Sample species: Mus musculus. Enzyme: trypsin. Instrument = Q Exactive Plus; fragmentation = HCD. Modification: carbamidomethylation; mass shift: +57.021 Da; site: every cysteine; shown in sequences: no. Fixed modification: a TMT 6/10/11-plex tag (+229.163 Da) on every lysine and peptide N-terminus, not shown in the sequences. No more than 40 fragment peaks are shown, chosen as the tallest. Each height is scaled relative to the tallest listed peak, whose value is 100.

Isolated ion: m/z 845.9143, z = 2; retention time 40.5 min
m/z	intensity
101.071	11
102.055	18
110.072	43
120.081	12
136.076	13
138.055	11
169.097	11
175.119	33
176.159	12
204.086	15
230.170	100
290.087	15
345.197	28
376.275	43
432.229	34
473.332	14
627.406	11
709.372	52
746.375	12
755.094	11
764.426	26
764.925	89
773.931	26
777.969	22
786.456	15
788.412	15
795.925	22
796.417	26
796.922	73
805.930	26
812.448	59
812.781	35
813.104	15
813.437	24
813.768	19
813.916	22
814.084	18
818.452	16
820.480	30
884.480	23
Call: DSPPT[Phospho]PTM[Oxidation]YK
Reliability: highly likely, 90%
Mods: phosphorylation on T5 and oxidation on M8; Molecular formula: C66[13C]8H118N13[15N]2O25PS; Calculated monoisotopic mass: 1689.8091 Da; Mass error: +2.9 ppm; Explained intensity: 38%; Bonds covered: 4 of 9; Species: Mus musculus; Stretches of unproven order: P3-T5, P6-Y9
Peak identities:
  136.076 Imm-Y
  230.170 intact tag
  345.197 b1
  376.275 y1
  432.229 b2
  709.372 b5-H3PO4
  796.922 precursor-H3PO4++
  813.916 precursor-CH4SO++
  820.480 y5-CH4SO
  884.480 y5